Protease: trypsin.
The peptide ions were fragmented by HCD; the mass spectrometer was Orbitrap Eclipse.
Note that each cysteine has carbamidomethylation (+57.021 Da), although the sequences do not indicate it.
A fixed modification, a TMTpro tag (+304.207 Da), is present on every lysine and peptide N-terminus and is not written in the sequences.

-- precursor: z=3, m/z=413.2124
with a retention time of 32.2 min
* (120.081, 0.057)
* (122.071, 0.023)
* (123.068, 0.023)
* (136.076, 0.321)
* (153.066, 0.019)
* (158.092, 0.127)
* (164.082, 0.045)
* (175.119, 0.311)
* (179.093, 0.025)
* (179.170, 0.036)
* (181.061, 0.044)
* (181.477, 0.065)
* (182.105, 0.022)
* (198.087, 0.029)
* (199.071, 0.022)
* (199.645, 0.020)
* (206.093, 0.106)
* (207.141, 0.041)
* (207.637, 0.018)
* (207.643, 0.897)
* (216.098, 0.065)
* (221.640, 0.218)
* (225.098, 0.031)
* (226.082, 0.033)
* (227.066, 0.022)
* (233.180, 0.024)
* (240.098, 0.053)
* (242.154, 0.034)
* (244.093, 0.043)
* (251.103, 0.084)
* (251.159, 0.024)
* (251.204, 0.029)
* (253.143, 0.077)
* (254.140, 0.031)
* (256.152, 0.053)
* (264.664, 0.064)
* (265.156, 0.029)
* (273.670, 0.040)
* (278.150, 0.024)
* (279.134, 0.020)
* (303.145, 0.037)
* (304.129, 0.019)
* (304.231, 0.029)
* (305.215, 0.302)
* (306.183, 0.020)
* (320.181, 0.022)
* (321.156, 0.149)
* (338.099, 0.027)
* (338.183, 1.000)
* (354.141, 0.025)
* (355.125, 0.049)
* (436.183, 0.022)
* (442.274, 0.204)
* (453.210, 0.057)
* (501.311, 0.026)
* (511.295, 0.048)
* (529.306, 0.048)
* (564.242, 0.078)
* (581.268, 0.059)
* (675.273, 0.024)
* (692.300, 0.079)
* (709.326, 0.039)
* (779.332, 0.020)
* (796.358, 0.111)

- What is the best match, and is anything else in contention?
  HSQQDYR
Match confidence: high

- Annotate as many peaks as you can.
  136.076: imm(Y), 158.092: y1-17, 175.119: y1, 198.087: int SQ-18, 216.098: int SQ, 221.640: b1^2, 244.093: int QD, 256.152: b2-18^2, 265.156: b2^2, 305.215: tag ion, 320.181: b3-18^2, 321.156: y2-17, 338.183: y2, 436.183: y3-17, 442.274: b1, 453.210: y3, 501.311: a2, 511.295: b2-18, 529.306: b2, 564.242: y4-17, 581.268: y4, 692.300: y5-17, 709.326: y5, 779.332: y6-17, 796.358: y6

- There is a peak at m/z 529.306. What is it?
  Ion: b2. m/z: 529.306. Corresponds to the first 2 residues (HS), charge 1+.